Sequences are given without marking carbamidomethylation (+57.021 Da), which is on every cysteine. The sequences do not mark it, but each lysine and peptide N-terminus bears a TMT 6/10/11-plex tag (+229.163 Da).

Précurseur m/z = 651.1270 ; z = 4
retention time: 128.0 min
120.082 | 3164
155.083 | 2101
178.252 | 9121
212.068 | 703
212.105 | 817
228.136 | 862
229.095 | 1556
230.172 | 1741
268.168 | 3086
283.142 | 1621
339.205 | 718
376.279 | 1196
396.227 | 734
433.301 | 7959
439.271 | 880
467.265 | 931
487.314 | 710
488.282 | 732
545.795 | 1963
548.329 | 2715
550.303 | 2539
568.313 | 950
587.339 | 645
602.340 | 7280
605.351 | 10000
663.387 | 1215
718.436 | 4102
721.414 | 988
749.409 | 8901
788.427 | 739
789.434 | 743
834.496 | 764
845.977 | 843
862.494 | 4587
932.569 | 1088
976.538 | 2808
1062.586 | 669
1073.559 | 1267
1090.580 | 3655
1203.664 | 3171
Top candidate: SLGDFLNNLPGIAGATILGDGK [secure]
Matched intensity: 77%
Backbone bonds with an ion: 13 of 21
Identified fragments: 120.082 is immonium F; 155.083 is internal-PG; 228.136 is internal-LN; 229.095 is internal-NN; 230.172 is cleaved tag; 268.168 is internal-LPG; 339.205 is internal-PGIA; 376.279 is y1; 396.227 is internal-PGIAG; 433.301 is y2; 467.265 is internal-PGIAGA; 487.314 is b3; 548.329 is y3; 587.339 is y4-H2O; 602.340 is b4; 605.351 is y4; 718.436 is y5; 721.414 is a5; 749.409 is b5; 834.496 is a6; 862.494 is b6; 932.569 is y7; 976.538 is b7; 1062.586 is a8; 1073.559 is b8-NH3; 1090.580 is b8; 1203.664 is b9

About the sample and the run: Sample origin: Desulfitobacterium hafniense DCB-2. Experimental condition: strain: DCB-2; material: cells; extract: OFF-Gel peptide fraction; fraction: 01. Proteins were proteolysed with trypsin. Instrument: Orbitrap Fusion Lumos; fragmentation: HCD.